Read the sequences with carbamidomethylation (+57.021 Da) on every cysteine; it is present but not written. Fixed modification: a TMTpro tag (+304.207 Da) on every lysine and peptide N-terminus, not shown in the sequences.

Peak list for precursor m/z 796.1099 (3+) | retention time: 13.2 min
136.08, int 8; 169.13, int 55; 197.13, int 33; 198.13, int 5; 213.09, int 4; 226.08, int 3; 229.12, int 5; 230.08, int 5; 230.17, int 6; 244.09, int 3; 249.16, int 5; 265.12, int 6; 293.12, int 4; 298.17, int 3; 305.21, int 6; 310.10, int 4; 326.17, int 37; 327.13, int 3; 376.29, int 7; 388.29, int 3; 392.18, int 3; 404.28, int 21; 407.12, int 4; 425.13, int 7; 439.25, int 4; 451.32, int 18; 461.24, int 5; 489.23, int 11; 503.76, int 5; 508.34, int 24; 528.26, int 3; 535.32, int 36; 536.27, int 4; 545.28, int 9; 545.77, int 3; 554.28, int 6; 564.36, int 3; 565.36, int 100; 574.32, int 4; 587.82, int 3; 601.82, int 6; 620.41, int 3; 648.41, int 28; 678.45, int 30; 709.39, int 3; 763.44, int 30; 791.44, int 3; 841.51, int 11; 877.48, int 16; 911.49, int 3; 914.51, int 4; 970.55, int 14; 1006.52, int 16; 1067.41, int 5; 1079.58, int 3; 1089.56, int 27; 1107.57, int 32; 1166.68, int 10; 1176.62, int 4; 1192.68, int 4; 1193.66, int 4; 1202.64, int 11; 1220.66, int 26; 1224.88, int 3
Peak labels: 136.08 (imm(Y)); 169.13 (internal PV-CO); 197.13 (internal PV); 226.08 (internal NE-H2O); 229.12 (internal ID); 230.08 (internal DN); 244.09 (internal NE); 305.21 (whole tag); 326.17 (internal PVE); 376.29 (a1); 392.18 (internal VEY); 404.28 (b1); 439.25 (internal LPVE); 451.32 (y1); 489.23 (internal PVEY); 508.34 (y2); 535.32 (b2); 565.36 (y3); 620.41 (a3); 648.41 (b3); 678.45 (y4); 763.44 (b4); 841.51 (y5); 877.48 (b5); 970.55 (y6); 1006.52 (b6); 1089.56 (b7-H2O); 1107.57 (b7); 1166.68 (y8); 1193.66 (parent 2+); 1202.64 (b8-H2O); 1220.66 (b8)
Top hit: VMIDNETLPVEYLGGK
Chance of being right: 99%
Chemical formula: C95[13C]14H178N20[15N]4O32S | Theoretical neutral mass: 2385.3111 Da | Precursor error: -1.3 ppm | Explained intensity: 82% | Cleavages seen: 14 of 15 | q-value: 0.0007 | Taxon: Homo sapiens | Measured neutral mass: 2385.308 Da | Order taken from the database: P9-V10

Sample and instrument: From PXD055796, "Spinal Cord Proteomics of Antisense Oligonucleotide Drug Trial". The material is from Homo sapiens. Experimental condition: run type: fraction series; material: spinal cord tissue; extract: high-pH reversed-phase peptide fraction; fraction: 87. Proteins were subjected to digestion with trypsin. Spectra from Orbitrap Astral, fragmentation method HCD.